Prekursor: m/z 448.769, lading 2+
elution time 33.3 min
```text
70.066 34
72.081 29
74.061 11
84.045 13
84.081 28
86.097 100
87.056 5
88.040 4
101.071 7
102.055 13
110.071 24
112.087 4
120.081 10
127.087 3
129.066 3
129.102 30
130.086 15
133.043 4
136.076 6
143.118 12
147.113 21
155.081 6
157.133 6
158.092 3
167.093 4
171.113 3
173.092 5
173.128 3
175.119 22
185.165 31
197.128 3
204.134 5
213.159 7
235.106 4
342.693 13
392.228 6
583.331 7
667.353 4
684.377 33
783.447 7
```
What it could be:
#1 IVTTH(cam)IR 0.55
#2 other 0.45
Measured neutral mass: 895.523 Da
What each peak is:
ion	m/z
y1 +R	175.119
y4 +TH(cam)I	583.331
y5 +T	684.377
y5++	342.693
y6 +V	783.447
y6++	392.228
b2 +IV	213.159
y1-NH3	158.092
y5-NH3	667.353
a2	185.165
immonium V	72.081
immonium T	74.061
immonium L/I	86.097
immonium H	110.071
immonium R-NH3	112.087

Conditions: The sample comes from Mus musculus. The sample: genotype: wild type. Proteolytic enzyme: trypsin. The measurements used Q Exactive Plus as the mass spectrometer and HCD for fragmentation.